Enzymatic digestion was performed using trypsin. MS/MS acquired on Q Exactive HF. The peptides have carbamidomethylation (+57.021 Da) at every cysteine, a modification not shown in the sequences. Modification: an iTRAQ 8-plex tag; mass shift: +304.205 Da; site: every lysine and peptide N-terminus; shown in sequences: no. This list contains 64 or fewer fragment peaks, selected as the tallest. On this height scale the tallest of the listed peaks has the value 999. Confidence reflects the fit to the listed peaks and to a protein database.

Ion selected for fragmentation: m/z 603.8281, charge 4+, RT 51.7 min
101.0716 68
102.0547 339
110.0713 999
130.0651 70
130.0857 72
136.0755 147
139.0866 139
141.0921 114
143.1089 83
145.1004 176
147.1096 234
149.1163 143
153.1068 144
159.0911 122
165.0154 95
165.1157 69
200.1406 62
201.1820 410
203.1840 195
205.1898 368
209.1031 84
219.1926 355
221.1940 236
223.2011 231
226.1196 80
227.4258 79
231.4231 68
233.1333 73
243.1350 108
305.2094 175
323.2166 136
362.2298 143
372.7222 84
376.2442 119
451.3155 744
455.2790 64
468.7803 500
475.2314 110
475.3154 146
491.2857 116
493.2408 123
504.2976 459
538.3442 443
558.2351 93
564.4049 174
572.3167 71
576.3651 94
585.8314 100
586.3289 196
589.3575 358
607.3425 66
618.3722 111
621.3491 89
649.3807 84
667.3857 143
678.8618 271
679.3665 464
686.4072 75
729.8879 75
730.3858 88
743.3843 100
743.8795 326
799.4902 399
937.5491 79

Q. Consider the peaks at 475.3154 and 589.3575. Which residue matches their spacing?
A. Here the gap is 114.0421, a match for asparagine (N) with its residue mass of 114.0429.

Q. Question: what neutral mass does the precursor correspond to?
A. 2411.283 Da, obtained as 4 × (m/z − 1.00728).

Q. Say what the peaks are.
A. 102.0547 [imm(E)]; 110.0713 [imm(H)]; 136.0755 [imm(Y)]; 209.1031 [int(HA)]; 305.2094 [intact tag]; 362.2298 [b1]; 451.3155 [y1]; 455.2790 [y5-H2O²⁺]; 468.7803 [b6²⁺]; 475.3154 [b2]; 504.2976 [b7²⁺]; 538.3442 [y2]; 585.8314 [b8²⁺]; 589.3575 [b3]; 621.3491 [b9²⁺]; 649.3807 [y3-H2O]; 667.3857 [y3]; 678.8618 [b10²⁺]; 686.4072 [b4]; 743.3843 [b11²⁺]; 799.4902 [b5]

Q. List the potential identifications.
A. GLNPLHAYADEFLESK (prob. 0.99)

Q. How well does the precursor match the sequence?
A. Since the calculated m/z is 603.8309, the error works out to -4.7 ppm.

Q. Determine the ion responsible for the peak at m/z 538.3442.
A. The ion y2 gives the peak at m/z 538.3442; it corresponds to the last 2 residues (SK), charge 1+.

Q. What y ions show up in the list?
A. y1, y2 and y3.